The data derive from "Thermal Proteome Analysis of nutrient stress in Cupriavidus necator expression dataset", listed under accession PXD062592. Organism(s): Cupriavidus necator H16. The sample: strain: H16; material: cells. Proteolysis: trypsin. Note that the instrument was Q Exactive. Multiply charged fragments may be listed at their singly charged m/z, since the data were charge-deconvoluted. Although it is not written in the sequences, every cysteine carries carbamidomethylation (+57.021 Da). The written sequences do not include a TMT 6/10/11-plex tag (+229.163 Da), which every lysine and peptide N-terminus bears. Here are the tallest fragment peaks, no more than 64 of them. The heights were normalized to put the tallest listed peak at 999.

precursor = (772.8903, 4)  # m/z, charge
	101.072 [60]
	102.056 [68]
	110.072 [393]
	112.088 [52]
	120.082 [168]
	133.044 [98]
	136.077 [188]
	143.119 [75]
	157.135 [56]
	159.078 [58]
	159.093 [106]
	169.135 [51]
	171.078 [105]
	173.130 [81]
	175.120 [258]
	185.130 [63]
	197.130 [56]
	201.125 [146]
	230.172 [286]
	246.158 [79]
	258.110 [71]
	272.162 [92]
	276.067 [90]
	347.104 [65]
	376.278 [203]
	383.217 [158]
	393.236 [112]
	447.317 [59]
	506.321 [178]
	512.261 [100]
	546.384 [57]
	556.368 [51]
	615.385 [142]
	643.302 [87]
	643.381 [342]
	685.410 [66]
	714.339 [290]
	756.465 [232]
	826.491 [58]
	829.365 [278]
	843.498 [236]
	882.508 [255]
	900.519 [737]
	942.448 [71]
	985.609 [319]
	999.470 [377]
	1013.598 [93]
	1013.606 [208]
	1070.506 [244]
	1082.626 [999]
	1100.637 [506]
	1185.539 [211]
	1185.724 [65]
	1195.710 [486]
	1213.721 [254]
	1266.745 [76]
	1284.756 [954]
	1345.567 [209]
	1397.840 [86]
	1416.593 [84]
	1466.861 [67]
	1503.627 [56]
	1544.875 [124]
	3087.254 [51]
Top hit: YLHLSGISLAISTSACDAGLDAMEHAR [confident, 99%]
Elemental formula: C129[13C]4H215N36[15N]O43S2
Monoisotopic mass: 3087.5320 Da
Bond coverage: 25 of 26
Species: Cupriavidus necator
Measured neutral mass: 3087.532 Da
What each peak is:
	101.072 [60] = ?
	102.056 [68] = imm(E)
	110.072 [393] = imm(H)
	112.088 [52] = imm(R-NH3)
	120.082 [168] = ?
	133.044 [98] = imm(C(cam))
	136.077 [188] = imm(Y)
	143.119 [75] = ?
	157.135 [56] = internal-LA-CO
	159.078 [58] = internal-SA
	159.093 [106] = ?
	169.135 [51] = ?
	171.078 [105] = ?
	173.130 [81] = internal-LS-CO
	175.120 [258] = y1
	185.130 [63] = internal-LA
	197.130 [56] = ?
	201.125 [146] = internal-LS
	230.172 [286] = intact tag
	246.158 [79] = y2
	258.110 [71] = ?
	272.162 [92] = internal-SLA
	276.067 [90] = internal-CD
	347.104 [65] = internal-ACD
	376.278 [203] = ?
	383.217 [158] = y3
	393.236 [112] = b1
	447.317 [59] = ?
	506.321 [178] = b2
	512.261 [100] = y4
	546.384 [57] = ?
	556.368 [51] = ?
	615.385 [142] = a3
	643.302 [87] = y5
	643.381 [342] = b3
	685.410 [66] = ?
	714.339 [290] = y6
	756.465 [232] = b4
	826.491 [58] = ?
	829.365 [278] = y7
	843.498 [236] = b5
	882.508 [255] = b6-H2O
	900.519 [737] = b6
	942.448 [71] = y8
	985.609 [319] = a7
	999.470 [377] = y9
	1013.598 [93] = b7
	1013.606 [208] = ?
	1070.506 [244] = y10
	1082.626 [999] = b8-H2O
	1100.637 [506] = b8
	1185.539 [211] = y11
	1185.724 [65] = a9
	1195.710 [486] = b9-H2O
	1213.721 [254] = b9
	1266.745 [76] = b10-H2O
	1284.756 [954] = b10
	1345.567 [209] = y12
	1397.840 [86] = b11
	1416.593 [84] = y13
	1466.861 [67] = b12-H2O
	1503.627 [56] = y14
	1544.875 [124] = ?
	3087.254 [51] = ?